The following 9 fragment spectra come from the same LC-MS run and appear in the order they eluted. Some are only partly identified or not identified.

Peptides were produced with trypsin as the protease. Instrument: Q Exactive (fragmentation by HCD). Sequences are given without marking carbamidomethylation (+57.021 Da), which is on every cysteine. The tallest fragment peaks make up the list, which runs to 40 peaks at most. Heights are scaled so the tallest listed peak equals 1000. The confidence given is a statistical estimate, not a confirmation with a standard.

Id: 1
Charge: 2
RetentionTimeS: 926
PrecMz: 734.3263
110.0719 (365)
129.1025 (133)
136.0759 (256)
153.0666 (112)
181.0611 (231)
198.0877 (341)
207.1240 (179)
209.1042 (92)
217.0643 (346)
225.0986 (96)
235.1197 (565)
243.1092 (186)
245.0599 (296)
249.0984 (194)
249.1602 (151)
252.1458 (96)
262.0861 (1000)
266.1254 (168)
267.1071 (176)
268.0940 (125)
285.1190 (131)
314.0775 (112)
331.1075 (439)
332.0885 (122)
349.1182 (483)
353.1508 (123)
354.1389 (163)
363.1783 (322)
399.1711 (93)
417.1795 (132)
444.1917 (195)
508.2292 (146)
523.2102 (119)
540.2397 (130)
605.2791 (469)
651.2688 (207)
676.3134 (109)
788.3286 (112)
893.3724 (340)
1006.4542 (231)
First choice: M[+15.9949]NSLLGCAPHQHS - 99%
Share of listed intensity explained: 70% | Order not shown by the fragments: M1-N2, G6-C7, H10-Q11, H12-S13
Fragment ions: 243.1092: y2; 508.2292: y4; 605.2791: y5; 676.3134: y6; 893.3724: y8; 1006.4542: y9; 262.0861: b2; 349.1182: b3; 225.0986: y2-H2O; 354.1389: y3-NH3; 198.0877: b2-CH4SO; 245.0599: b2-NH3; 285.1190: b3-CH4SO; 331.1075: b3-H2O; 332.0885: b3-NH3; 444.1917: b4-H2O; 540.2397: b10-H2O(2+); 207.1240: internal PH-CO; 235.1197: internal PH; 266.1254: internal HQ; 363.1783: internal PHQ; 110.0719: imm H

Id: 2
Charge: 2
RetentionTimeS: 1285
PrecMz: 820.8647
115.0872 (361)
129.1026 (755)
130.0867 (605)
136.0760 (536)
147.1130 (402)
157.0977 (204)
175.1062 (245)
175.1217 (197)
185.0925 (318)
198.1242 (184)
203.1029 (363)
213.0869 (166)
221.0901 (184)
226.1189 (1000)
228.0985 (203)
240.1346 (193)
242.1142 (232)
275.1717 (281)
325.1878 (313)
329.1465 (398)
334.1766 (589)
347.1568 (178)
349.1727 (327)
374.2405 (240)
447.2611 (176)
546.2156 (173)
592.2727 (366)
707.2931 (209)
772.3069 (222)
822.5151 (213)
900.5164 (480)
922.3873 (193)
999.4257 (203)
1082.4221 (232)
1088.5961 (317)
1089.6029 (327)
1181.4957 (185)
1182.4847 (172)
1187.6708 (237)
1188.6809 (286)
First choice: TTGSIVCSQDGWSDK - 99%
Share of listed intensity explained: 39% | Order not shown by the fragments: G3-S4, S8-D10, G11-W12, S13-D14
Fragment ions: 147.1130: y1; 349.1727: y3; 592.2727: y5; 922.3873: y8; 1082.4221: y9; 1181.4957: y10; 203.1029: b2; 347.1568: b4; 129.1026: y1-H2O; 130.0867: y1-NH3; 185.0925: b2-H2O; 242.1142: b3-H2O; 329.1465: b4-H2O; 175.1062: a2

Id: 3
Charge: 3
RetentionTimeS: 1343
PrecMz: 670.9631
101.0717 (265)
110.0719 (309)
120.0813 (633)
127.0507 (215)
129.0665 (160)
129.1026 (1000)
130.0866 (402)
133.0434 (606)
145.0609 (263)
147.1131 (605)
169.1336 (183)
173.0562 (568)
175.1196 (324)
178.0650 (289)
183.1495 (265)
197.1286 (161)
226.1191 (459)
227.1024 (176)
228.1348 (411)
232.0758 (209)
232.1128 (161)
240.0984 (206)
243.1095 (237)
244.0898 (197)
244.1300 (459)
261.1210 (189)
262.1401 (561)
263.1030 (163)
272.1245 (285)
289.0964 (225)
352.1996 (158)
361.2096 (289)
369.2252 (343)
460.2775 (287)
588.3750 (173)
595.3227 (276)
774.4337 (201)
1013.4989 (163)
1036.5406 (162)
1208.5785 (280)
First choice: DGVGDACQGDFDADKVVDK - 99%
Share of listed intensity explained: 62% | Order not shown by the fragments: D1-G2, G4-Q8, G9-D10, F11-D12
Fragment ions: 147.1131: y1; 262.1401: y2; 361.2096: y3; 460.2775: y4; 588.3750: y5; 352.1996: y6(2+); 774.4337: y7; 1036.5406: y9; 1208.5785: y11; 173.0562: b2; 272.1245: b3; 129.1026: y1-H2O; 130.0866: y1-NH3; 145.0609: a2; 244.1300: a3; 232.0758: internal AC; 263.1030: internal DF; 289.0964: internal CQ; 101.0717: imm Q; 120.0813: imm F; 133.0434: imm C(cam)

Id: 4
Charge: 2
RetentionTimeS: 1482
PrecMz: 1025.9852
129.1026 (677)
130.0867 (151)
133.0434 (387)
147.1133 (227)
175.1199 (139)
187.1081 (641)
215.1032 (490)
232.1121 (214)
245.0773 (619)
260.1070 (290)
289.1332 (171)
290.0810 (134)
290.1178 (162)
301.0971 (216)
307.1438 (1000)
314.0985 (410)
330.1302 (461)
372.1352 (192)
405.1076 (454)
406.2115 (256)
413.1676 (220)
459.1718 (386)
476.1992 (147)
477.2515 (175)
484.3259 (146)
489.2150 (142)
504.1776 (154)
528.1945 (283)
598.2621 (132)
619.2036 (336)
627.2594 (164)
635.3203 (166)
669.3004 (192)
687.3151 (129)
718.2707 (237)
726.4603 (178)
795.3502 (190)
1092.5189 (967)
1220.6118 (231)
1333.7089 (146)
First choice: DVDECVLKPSICGTAVCK - 99%
Share of listed intensity explained: 78% | Order not shown by the fragments: D1-V2, P9-I11, G13-T14
Fragment ions: 147.1133: y1; 307.1438: y2; 406.2115: y3; 477.2515: y4; 635.3203: y6; 795.3502: y7; 1092.5189: y10; 1220.6118: y11; 1333.7089: y12; 215.1032: b2; 330.1302: b3; 459.1718: b4; 619.2036: b5; 718.2707: b6; 129.1026: y1-H2O; 130.0867: y1-NH3; 289.1332: y2-H2O; 290.1178: y2-NH3; 187.1081: a2; 232.1121: internal CV-CO; 245.0773: internal DE; 260.1070: internal CV; 290.0810: internal EC; 405.1076: internal DEC; 504.1776: internal VDEC; 133.0434: imm C(cam)

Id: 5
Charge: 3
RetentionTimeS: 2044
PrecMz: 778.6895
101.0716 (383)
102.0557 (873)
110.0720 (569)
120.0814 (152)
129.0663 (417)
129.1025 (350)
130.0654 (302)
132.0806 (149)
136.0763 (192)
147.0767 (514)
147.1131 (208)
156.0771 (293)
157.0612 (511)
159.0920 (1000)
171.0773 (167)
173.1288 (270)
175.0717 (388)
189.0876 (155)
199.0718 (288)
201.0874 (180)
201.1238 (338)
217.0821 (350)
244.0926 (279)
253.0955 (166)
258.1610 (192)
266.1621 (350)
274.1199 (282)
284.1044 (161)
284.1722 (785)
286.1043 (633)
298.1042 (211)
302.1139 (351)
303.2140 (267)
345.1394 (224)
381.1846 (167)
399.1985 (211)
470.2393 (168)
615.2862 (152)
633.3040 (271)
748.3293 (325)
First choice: SSEADWVTDQLNQINYADHK - 90%
Share of listed intensity explained: 80% | Order not shown by the fragments: E3-N15
Fragment ions: 147.1131: y1; 284.1722: y2; 399.1985: y3; 470.2393: y4; 633.3040: y5; 175.0717: b2; 129.1025: y1-H2O; 266.1621: y2-H2O; 381.1846: y3-H2O; 615.2862: y5-H2O; 157.0612: b2-H2O; 286.1043: b3-H2O; 147.0767: a2; 173.1288: internal VT-CO; 189.0876: internal SE-CO; 199.0718: internal SE-H2O; 201.0874: internal EA; 201.1238: internal VT; 217.0821: internal SE; 244.0926: internal DQ; 253.0955: internal DH; 274.1199: internal DW-CO; 302.1139: internal DW; 345.1394: internal TDQ; 101.0716: imm Q; 102.0557: imm E; 110.0720: imm H; 136.0763: imm Y; 159.0920: imm W

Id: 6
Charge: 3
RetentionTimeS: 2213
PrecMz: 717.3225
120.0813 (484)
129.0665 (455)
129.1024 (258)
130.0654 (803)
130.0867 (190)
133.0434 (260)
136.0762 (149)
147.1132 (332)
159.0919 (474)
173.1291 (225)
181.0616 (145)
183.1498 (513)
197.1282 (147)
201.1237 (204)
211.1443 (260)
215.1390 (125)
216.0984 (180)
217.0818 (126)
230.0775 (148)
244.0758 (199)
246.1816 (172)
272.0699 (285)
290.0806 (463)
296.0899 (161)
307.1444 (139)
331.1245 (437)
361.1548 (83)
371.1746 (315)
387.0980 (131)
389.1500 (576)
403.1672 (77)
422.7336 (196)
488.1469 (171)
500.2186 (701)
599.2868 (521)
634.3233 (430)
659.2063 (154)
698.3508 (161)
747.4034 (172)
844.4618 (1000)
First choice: ECDTNGWTNDIPICEVVK - 90%
Share of listed intensity explained: 64% | Order not shown by the fragments: E1-C2, D3-I11, C14-E15
Fragment ions: 147.1132: y1; 246.1816: y2; 173.1291: y3(2+); 634.3233: y5; 747.4034: y6; 844.4618: y7; 422.7336: y7(2+); 290.0806: b2; 129.1024: y1-H2O; 130.0867: y1-NH3; 272.0699: b2-H2O; 387.0980: b3-H2O; 488.1469: b4-H2O; 659.2063: b6-H2O; 331.1245: internal DTN; 371.1746: internal PIC; 389.1500: internal CEV; 403.1672: internal ICE; 500.2186: internal PICE; 599.2868: internal PICEV; 698.3508: internal PICEVV; 133.0434: imm C(cam); 159.0919: imm W

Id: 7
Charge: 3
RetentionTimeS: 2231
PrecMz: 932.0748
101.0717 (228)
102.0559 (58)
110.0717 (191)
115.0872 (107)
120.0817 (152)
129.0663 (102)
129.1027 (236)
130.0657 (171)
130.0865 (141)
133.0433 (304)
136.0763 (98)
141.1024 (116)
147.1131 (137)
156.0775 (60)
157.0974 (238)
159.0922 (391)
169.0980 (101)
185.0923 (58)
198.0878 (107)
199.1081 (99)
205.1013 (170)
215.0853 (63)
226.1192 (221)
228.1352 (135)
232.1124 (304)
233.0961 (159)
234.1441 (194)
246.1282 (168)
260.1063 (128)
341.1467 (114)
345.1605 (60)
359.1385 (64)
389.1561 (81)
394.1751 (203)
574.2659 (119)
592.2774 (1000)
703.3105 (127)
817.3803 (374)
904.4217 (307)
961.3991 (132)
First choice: TMAGQDEEVVQCLADGWSPQPTCSK - 90%
Share of listed intensity explained: 70% | Order not shown by the fragments: T1-M2, A3-V9, V10-D15, G16-W17, S18-Q20, P21-T22
Fragment ions: 147.1131: y1; 234.1441: y2; 394.1751: y3; 592.2774: y5; 904.4217: y8; 574.2659: y10(2+); 233.0961: b2; 961.3991: b9; 129.1027: y1-H2O; 130.0865: y1-NH3; 703.3105: y6-NH3; 215.0853: b2-H2O; 205.1013: a2; 129.0663: internal AG; 157.0974: internal SP-CO; 185.0923: internal SP; 199.1081: internal PT; 226.1192: internal PQ; 228.1352: internal VQ; 260.1063: internal MAG; 345.1605: internal CLA; 359.1385: internal DGW; 101.0717: imm Q; 102.0559: imm E; 133.0433: imm C(cam); 159.0922: imm W

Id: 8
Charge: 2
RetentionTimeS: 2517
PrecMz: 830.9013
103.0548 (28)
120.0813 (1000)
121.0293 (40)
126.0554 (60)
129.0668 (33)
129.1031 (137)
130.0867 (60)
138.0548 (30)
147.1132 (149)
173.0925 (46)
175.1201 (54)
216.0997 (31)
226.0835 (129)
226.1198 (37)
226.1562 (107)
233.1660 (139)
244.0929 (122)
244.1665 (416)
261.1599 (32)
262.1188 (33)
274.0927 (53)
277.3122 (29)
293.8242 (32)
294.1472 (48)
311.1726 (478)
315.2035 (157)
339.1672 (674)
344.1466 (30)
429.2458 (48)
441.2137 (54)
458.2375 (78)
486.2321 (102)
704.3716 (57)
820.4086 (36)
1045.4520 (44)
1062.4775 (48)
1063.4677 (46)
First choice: [-17.0265]-QNLFLNEDQFNAPK - 99%
Share of listed intensity explained: 86% | Order not shown by the fragments: Q1-N2, N6-D8, Q9-F10
Fragment ions: 147.1132: y1; 244.1665: y2; 315.2035: y3; 429.2458: y4; 704.3716: y6; 1062.4775: y9; 226.0835: b2; 339.1672: b3; 486.2321: b4; 129.1031: y1-H2O; 130.0867: y1-NH3; 226.1562: y2-H2O; 1045.4520: y9-NH3; 311.1726: a3; 458.2375: a4; 216.0997: internal NE-CO; 233.1660: internal LF-CO; 244.0929: internal NE; 261.1599: internal LF; 262.1188: internal FN; 120.0813: imm F

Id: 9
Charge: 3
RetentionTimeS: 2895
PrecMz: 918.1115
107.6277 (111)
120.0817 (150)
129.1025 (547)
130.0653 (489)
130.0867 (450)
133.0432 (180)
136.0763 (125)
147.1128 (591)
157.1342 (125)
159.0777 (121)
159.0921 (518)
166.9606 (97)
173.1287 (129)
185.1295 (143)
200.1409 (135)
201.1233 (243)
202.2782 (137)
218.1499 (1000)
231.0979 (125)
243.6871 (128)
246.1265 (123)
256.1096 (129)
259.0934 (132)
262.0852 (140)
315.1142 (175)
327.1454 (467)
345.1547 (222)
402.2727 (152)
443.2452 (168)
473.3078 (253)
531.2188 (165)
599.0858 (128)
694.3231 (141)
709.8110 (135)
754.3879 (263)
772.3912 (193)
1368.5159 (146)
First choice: WSALSGGILACTVEESTEDCIAAIAK - 60%
Fragment ions: 147.1128: y1; 218.1499: y2; 402.2727: y4; 473.3078: y5; 345.1547: b3; 772.3912: b8; 129.1025: y1-H2O; 130.0867: y1-NH3; 200.1409: y2-H2O; 201.1233: y2-NH3; 256.1096: b2-H2O; 327.1454: b3-H2O; 754.3879: b8-H2O; 246.1265: a2; 157.1342: internal AL-CO; 159.0777: internal SA; 185.1295: internal AL; 231.0979: internal TE; 259.0934: internal EE; 262.0852: internal CT; 133.0432: imm C(cam); 159.0921: imm W